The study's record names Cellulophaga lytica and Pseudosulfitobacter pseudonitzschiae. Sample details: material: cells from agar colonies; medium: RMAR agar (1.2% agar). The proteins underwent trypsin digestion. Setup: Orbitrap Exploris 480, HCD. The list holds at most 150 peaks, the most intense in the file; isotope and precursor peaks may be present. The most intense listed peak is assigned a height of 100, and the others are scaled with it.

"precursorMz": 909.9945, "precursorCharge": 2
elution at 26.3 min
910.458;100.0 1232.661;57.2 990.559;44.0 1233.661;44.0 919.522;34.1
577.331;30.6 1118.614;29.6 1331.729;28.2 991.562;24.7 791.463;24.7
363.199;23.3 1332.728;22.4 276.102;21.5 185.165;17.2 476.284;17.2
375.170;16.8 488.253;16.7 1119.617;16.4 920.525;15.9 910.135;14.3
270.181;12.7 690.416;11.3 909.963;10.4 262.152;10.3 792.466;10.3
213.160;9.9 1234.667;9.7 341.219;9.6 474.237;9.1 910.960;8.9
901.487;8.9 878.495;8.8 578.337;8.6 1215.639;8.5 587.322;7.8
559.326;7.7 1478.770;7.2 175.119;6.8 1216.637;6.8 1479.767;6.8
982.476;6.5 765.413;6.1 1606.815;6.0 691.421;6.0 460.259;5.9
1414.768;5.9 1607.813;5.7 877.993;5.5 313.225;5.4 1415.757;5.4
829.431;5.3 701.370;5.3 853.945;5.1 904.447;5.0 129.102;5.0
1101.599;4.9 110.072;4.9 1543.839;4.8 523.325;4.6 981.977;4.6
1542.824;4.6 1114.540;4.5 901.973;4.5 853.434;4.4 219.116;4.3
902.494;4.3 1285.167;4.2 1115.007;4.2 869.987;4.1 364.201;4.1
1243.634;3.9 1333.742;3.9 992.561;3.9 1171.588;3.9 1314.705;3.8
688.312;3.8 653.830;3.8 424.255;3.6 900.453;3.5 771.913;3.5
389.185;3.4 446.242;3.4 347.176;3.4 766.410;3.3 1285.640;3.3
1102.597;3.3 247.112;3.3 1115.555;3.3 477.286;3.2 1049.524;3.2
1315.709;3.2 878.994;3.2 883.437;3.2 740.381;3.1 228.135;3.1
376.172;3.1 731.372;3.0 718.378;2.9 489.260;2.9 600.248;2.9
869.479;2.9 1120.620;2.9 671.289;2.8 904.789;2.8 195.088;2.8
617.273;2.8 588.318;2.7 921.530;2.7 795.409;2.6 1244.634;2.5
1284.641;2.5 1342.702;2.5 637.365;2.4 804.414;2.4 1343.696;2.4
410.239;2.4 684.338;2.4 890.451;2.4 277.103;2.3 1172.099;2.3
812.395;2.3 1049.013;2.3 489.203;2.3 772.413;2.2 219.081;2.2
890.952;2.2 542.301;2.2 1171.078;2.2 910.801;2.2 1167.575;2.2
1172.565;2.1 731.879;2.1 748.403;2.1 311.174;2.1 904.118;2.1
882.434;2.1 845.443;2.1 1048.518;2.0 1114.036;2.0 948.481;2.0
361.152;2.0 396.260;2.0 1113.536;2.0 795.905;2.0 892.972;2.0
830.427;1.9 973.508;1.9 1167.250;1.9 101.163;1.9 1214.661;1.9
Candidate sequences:
1. IVGAM[Oxidation]VNQAQTLTLTSR (confidence 99%)
Chemical formula: C76H135N23O26S | Matched intensity: 69% | Bonds covered: 15 of 16 | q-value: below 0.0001 | Protein's organism: Cellulophaga lytica | Neutral mass: 1817.974 Da | Residues the ladder does not order: I1-V2
Ions assigned: 175.12 [y1 +R]; 262.15 [y2 +S]; 363.20 [y3 +T]; 476.28 [y4 +L]; 577.33 [y5 +T]; 690.42 [y6 +L]; 791.46 [y7 +T]; 919.52 [y8 +Q]; 460.26 [y8 2+]; 990.56 [y9 +A]; 1118.61 [y10 +Q]; 1232.66 [y11 +N]; 1331.73 [y12 +V]; 1478.77 [y13 +M[Oxidation]]; 1606.82 [y15 +GA]; 213.16 [b2 +IV]; 270.18 [b3 +G]; 341.22 [b4 +A]; 488.25 [b5 +M[Oxidation]]; 587.32 [b6 +V]; 701.37 [b7 +N]; 829.43 [b8 +Q]; 900.45 [b9 +A]; 559.33 [y5-H2O]; 1101.60 [y10-NH3]; 1214.66 [y11-H2O]; 1215.64 [y11-NH3]; 1314.71 [y12-NH3]; 1414.77 [y13-CH4SO]; 731.37 [y13-NH3 2+]; 1542.82 [y15-CH4SO]; 795.41 [y15-NH3 2+]; 424.26 [b5-CH4SO]; 523.33 [b6-CH4SO]; 637.37 [b7-CH4SO]; 684.34 [b7-NH3]; 812.40 [b8-NH3]; 883.44 [b9-NH3]; 185.17 [a2]; 313.23 [a4]; 877.99 [precursor-CH4SO 2+]; 901.49 [precursor-NH3 2+]; 219.08 [int. AM[Oxidation]]; 219.12 [int. M[Oxidation]V-CO]; 228.14 [int. VGA]; 247.11 [int. M[Oxidation]V]; 276.10 [int. GAM[Oxidation]]; 361.15 [int. M[Oxidation]VN]; 375.17 [int. VGAM[Oxidation]]; 277.10 [int. GAM[Oxidation] iso1]; 364.20 [y3 iso1]; 376.17 [int. VGAM[Oxidation] iso1]; 477.29 [y4 iso1]; 489.26 [b5 iso1]; 578.34 [y5 iso1]; 691.42 [y6 iso1]; 731.88 [y13-NH3 2+ iso1]; 792.47 [y7 iso1]; 795.91 [y15-NH3 2+ iso1]; 830.43 [b8 iso1]; 878.50 [precursor-CH4SO 2+ iso1]; 878.99 [precursor-CH4SO 2+ iso2]; 920.53 [y8 iso1]; 921.53 [y8 iso2]; 991.56 [y9 iso1]; 992.56 [y9 iso2]; 1102.60 [y10-NH3 iso1]; 1119.62 [y10 iso1]; 1120.62 [y10 iso2]; 1216.64 [y11-NH3 iso1]; 1233.66 [y11 iso1]; 1234.67 [y11 iso2]; 1315.71 [y12-NH3 iso1]; 1332.73 [y12 iso1]; 1333.74 [y12 iso2]; 1479.77 [y13 iso1]; 1543.84 [y15-CH4SO iso1]; 1607.81 [y15 iso1]